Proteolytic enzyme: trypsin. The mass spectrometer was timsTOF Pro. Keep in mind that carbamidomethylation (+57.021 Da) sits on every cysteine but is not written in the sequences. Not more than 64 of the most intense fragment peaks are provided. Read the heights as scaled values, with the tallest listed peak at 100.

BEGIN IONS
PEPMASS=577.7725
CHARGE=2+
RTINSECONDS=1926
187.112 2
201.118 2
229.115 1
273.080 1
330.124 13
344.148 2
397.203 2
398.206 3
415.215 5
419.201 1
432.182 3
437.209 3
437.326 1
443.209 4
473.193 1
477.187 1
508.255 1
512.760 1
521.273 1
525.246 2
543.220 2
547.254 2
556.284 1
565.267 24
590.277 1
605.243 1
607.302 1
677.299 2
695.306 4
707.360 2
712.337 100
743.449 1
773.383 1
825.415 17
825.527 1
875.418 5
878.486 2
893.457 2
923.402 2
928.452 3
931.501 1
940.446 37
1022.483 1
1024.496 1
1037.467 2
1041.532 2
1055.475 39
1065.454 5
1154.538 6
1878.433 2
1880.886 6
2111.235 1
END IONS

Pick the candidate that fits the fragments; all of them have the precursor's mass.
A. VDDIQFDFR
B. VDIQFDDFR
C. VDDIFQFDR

Answer: C

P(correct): 99%
Identified fragments: internal DI = 229.115; b(3) = 330.124; a(4) = 415.215; y(3)-H2O = 419.201; y(3) = 437.209; b(4) = 443.209; y(4)-H2O = 547.254; y(4) = 565.267; b(5) = 590.277; y(5)-NH3 = 695.306; y(5) = 712.337; y(6) = 825.415; y(7) = 940.446; y(8)-H2O = 1037.467; y(8) = 1055.475; parent = 1154.538